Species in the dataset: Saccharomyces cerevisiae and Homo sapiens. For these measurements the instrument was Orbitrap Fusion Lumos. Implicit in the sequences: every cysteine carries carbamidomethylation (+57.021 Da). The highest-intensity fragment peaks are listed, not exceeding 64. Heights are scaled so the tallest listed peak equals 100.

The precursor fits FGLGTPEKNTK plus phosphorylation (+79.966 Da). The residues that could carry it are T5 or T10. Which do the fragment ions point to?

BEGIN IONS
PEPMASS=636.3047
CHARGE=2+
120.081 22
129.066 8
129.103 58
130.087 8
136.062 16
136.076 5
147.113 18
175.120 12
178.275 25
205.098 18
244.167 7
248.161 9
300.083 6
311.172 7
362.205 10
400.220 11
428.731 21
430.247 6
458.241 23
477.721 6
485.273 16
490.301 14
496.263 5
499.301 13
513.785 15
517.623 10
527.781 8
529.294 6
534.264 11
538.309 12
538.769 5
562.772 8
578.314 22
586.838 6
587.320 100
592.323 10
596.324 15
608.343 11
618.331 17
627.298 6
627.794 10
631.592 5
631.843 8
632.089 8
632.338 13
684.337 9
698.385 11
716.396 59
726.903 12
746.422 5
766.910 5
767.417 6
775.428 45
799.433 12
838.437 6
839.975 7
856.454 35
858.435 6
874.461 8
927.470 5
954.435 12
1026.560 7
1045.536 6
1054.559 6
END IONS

With the modification at T5, the peptide reads FGLGT(ph)PEKNTK. Compatible with y3 at 362.205, y4 at 490.301 and y6 at 716.396: T5. Not compatible: T10.

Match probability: 99%
What each peak is: 120.081 [imm(F)] | 129.103 [y1-18] | 130.087 [y1-17] | 147.113 [y1] | 205.098 [b2] | 248.161 [y2] | 362.205 [y3] | 400.220 [y7-98^2] | 428.731 [y8-98^2] | 458.241 [b5-98] | 477.721 [y8^2] | 485.273 [y9-98^2] | 490.301 [y4] | 513.785 [y10-98^2] | 534.264 [y9^2] | 562.772 [y10^2] | 587.320 [precursor-98^2] | 627.298 [precursor-18^2] | 627.794 [precursor-17^2] | 684.337 [b7-98] | 698.385 [y6-18] | 716.396 [y6] | 799.433 [y7-98] | 856.454 [y8-98] | 954.435 [y8] | 1026.560 [y10-98]